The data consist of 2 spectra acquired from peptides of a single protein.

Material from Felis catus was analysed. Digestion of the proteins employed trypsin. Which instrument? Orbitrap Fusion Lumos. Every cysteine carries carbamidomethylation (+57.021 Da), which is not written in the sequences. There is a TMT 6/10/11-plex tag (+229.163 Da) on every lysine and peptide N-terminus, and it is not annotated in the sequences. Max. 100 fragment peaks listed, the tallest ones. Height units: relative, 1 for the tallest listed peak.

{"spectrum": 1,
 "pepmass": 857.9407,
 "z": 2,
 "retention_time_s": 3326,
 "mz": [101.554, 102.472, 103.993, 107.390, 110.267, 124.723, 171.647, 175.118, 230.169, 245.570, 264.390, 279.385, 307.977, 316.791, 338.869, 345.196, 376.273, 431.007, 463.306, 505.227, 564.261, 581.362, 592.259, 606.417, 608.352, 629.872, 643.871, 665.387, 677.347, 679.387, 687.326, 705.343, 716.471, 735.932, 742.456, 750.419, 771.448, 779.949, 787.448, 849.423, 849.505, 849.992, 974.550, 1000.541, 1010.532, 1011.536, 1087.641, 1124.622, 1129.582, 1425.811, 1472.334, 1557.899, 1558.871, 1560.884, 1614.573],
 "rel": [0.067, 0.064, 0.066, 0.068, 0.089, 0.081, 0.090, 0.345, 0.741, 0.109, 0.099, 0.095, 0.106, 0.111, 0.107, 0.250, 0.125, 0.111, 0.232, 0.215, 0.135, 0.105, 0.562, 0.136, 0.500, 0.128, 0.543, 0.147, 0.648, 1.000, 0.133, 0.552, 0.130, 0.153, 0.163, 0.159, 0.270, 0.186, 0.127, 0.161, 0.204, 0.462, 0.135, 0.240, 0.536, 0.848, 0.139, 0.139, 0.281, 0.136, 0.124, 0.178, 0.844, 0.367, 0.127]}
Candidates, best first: {"DCSLPYASESK": "high, 99%"}
Fragment matches: 679.39 (y4); 230.17 (cleaved tag); 677.35 (a4); 592.26 (b3); 705.34 (b4); 1010.53 (y7); 345.20 (b1); 463.31 (y2); 505.23 (b2); 849.42 (parent-NH3²⁺); 750.42 (y5); 564.26 (a3); 687.33 (b4-H2O); 376.27 (y1)

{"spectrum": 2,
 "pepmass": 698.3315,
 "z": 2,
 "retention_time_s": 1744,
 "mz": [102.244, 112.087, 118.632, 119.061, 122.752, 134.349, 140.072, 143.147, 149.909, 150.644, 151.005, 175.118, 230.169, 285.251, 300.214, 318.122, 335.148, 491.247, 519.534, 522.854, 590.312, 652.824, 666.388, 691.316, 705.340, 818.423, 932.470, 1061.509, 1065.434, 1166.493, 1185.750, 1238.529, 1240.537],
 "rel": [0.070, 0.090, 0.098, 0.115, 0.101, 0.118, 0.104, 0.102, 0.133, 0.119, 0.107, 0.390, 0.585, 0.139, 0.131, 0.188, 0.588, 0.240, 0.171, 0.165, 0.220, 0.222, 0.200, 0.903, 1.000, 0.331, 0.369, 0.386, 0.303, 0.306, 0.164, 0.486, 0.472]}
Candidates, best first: {"TCVDINECR": "high, 99%"}
Fragment matches: 705.34 (b4); 691.32 (y5); 335.15 (y2); 230.17 (cleaved tag); 175.12 (y1); 1061.51 (b7); 932.47 (b6); 818.42 (b5); 1065.43 (y8); 491.25 (b2); 590.31 (b3); 318.12 (y2-NH3); 112.09 (imm. R-NH3)

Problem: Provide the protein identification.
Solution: Fibulin-1 (FBLN1, A0ABI7Y0U6).

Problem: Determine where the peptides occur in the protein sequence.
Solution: DCSLPYASESK (48-58), TCVDINECR (398-406).

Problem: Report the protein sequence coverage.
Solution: The covered part amounts to 20 of 705 residues (3%).